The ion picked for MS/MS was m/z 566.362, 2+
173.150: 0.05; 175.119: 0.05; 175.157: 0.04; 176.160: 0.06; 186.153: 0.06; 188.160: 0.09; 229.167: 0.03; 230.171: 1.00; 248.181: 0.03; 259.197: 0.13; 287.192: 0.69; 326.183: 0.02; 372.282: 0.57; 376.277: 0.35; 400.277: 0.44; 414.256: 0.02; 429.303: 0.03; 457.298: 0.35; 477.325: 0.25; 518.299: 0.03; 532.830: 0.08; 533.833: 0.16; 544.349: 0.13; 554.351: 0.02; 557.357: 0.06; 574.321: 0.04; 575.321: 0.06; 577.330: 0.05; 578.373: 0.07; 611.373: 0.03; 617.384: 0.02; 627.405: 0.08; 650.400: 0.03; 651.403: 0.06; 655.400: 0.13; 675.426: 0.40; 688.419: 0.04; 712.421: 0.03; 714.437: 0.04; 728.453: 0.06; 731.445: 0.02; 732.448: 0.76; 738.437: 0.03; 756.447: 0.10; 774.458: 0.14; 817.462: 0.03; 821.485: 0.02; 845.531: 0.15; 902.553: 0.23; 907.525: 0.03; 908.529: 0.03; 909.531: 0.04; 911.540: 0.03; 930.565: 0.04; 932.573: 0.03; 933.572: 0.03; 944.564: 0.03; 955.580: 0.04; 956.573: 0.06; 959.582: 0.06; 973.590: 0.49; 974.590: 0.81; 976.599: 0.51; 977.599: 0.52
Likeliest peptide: (+229.16)-GIGPTTK(+229.16) (prob. 99%)
Modifications: a TMT 6/10/11-plex tag on the N-terminus and a TMT 6/10/11-plex tag on K7; Calculated mass: 1130.7065 Da; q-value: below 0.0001; Protein: Tenascin-R (Tnr, Q8BYI9); Location: 644-650; Protein's organism: Mus musculus; Measured neutral mass: 1130.709 Da; Order not fixed by the main ion series: none
Fragment ions: {"376.277": "y1 +K(+229.16)", "477.325": "y2 +T", "578.373": "y3 +T", "675.426": "y4 +P", "732.448": "y5 +G", "845.531": "y6 +I", "287.192": "b1 +(+229.16)-G", "400.277": "b2 +I", "457.298": "b3 +G", "554.351": "b4 +P", "655.400": "b5 +T", "756.447": "b6 +T", "714.437": "y5-H2O", "738.437": "b6-H2O", "259.197": "a1", "372.282": "a2", "429.303": "a3", "627.405": "a5", "728.453": "a6", "557.357": "prec-H2O^2", "230.171": "cleaved tag"}

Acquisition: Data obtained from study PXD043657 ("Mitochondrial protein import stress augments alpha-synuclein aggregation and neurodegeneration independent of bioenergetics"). Sample: Mus musculus. Sample details: material: spinal cord, Triton X-100 insoluble fraction; extract: 0.5% Triton X-100 insoluble fraction. For digestion, trypsin was used. Acquisition instrument: Orbitrap Fusion Lumos.